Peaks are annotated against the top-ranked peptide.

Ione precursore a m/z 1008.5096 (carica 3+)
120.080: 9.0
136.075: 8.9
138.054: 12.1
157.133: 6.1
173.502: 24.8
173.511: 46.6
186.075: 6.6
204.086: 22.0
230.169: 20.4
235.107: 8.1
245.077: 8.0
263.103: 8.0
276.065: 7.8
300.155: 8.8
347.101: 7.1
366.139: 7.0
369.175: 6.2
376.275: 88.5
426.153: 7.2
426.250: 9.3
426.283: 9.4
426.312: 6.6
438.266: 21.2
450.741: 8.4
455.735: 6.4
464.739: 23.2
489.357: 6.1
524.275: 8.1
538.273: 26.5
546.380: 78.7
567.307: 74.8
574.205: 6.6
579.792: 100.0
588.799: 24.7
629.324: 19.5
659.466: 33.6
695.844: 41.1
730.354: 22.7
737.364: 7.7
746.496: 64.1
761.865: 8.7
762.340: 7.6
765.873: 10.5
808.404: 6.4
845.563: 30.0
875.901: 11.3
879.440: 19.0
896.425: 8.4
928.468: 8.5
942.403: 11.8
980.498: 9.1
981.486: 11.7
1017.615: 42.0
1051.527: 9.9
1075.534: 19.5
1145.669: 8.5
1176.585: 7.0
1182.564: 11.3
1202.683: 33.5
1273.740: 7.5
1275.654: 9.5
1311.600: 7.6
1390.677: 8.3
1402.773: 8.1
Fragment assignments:
mz,ion
376.275,y1 +K[+229.1629]
489.357,y2 +I
546.380,y3 +G
659.466,y4 +I
746.496,y5 +S
845.563,y6 +V
1017.615,y8 +GD
1145.669,y9 +Q
1202.683,y10 +G
1273.740,y11 +A
1402.773,y12 +E
438.266,b2 +[+229.1629]-AH
567.307,b3 +E
928.468,b6 +PTY
464.739,b6++
1075.534,b7 +F
538.273,b7++
1176.585,b8 +T
588.799,b8++
1275.654,b9 +V
1390.677,b10 +D
695.844,b10++
875.901,b13++ +C[+57.0215]AE
455.735,b6-H2O++
579.792,b8-H2O++
629.324,b9-H2O++
276.065,DC[+57.0215] internal
347.101,DC[+57.0215]A internal
120.080,imm F
136.075,imm Y
230.169,tag ion
Best hit: [+229.1629]-AHEPTYFTVDC[+57.0215]AEAGQGDVSIGIK[+229.1629] [99%]
Mods: a TMT 6/10/11-plex tag on the N-terminus, carbamidomethylation on C11 and a TMT 6/10/11-plex tag on K24; Formula: C127[13C]8H209N31[15N]2O43S; Calculated mass: 3022.5112 Da; Mass error: -1.4 ppm; Explained intensity: 70%; Protein: Filamin-A (FLNA, P21333); Taxon: Homo sapiens; Observed mass: 3022.507 Da; Order not shown by the fragments: A1-H2, P4-Y6, C11-A12, G17-D18

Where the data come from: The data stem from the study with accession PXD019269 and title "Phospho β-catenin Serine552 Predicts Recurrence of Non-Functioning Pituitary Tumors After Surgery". The sample is from Homo sapiens. Sample conditions: material: pituitary tumour tissue; clinical group: non-functioning pituitary tumour; extract: TiO2 phosphopeptide enrichment; tmt channels: non-invasive/non-recurrent (126), invasive (127, 129), recurrent (130); fraction: bRPLC fraction 2. The sample was digested using trypsin. Fragment spectra were generated by HCD and measured on LTQ Orbitrap.